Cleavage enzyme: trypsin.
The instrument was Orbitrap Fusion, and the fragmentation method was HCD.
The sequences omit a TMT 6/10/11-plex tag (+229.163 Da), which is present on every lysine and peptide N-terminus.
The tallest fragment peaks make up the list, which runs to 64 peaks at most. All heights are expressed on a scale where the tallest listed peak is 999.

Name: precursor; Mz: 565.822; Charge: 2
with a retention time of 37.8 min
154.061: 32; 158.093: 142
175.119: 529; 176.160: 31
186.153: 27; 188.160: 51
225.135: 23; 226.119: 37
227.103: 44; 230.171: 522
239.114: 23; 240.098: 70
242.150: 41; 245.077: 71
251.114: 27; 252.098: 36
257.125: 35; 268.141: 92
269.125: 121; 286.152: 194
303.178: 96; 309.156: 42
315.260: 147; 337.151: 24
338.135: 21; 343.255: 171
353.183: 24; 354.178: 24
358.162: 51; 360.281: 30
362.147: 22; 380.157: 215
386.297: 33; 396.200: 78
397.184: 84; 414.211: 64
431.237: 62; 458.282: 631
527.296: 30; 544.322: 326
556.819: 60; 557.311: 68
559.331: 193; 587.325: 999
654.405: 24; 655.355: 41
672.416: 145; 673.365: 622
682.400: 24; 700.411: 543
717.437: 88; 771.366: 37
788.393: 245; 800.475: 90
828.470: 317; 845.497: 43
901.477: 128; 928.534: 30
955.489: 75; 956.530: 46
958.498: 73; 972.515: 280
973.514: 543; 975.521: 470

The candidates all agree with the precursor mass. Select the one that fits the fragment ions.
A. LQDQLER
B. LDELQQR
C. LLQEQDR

B
Matched b and y ions: 4 for A, 12 for B and 4 for C.

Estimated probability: 99%
Annotation:
m/z 175.119: y1 +R
m/z 303.178: y2 +Q
m/z 431.237: y3 +Q
m/z 544.322: y4 +L
m/z 673.365: y5 +E
m/z 788.393: y6 +D
m/z 343.255: b1 +L
m/z 458.282: b2 +D
m/z 587.325: b3 +E
m/z 700.411: b4 +L
m/z 828.470: b5 +Q
m/z 956.530: b6 +Q
m/z 158.093: y1-17
m/z 286.152: y2-17
m/z 414.211: y3-17
m/z 527.296: y4-17
m/z 655.355: y5-18
m/z 771.366: y6-17
m/z 682.400: b4-18
m/z 315.260: a1
m/z 559.331: a3
m/z 672.416: a4
m/z 800.475: a5
m/z 928.534: a6
m/z 556.819: parent-18(2+)
m/z 557.311: parent-17(2+)
m/z 242.150: LQ internal
m/z 245.077: DE internal
m/z 257.125: QQ internal
m/z 358.162: DEL internal
m/z 230.171: whole tag